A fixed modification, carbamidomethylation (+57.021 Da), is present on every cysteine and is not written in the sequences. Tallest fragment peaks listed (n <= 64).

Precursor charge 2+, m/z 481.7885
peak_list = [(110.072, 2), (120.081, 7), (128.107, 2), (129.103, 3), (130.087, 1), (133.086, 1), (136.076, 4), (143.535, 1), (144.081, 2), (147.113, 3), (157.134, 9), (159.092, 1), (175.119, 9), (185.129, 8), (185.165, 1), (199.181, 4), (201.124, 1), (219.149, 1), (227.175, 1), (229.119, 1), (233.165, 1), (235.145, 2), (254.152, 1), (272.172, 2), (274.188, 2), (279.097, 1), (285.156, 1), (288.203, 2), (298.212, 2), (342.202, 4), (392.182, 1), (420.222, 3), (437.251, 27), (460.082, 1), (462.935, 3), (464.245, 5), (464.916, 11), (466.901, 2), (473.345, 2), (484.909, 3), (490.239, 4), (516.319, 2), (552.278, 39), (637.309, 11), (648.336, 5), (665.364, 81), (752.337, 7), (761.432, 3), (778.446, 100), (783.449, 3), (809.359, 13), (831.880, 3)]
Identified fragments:
imm. Y: 136.076
a2: 157.134
y1: 175.119
b2: 185.129
int(LL-CO): 199.181
int(LD-CO): 201.124
int(LL): 227.175
int(LD): 229.119
y2: 274.188
int(DY): 279.097
b3: 298.212
int(LLD): 342.202
int(LDY): 392.182
y3-NH3: 420.222
y3: 437.251
y4: 552.278
y5-NH3: 648.336
y5: 665.364
y6: 778.446
Shortlist: {"ALLLDYVR": "near certain"}
Mass error: +2.9 ppm
Matched intensity: 73%
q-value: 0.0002
Species: Toxoplasma gondii

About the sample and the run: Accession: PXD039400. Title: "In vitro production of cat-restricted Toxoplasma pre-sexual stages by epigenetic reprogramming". Species listed for the study: Homo sapiens and Toxoplasma gondii RH. Recorded for this sample: strain: RH AP2XII-1 mAID / AP2XI-2 mAID; material: infected human foreskin fibroblast cells; genotype: AP2XII-1 and AP2XI-2 conditional double knockdown (auxin-inducible degron); treatment: indole-3-acetic acid (AP2 depletion); time: 48 h; medium: DMEM with 10% fetal bovine serum. Proteins were digested with trypsin. Analysis was carried out on Q Exactive HF.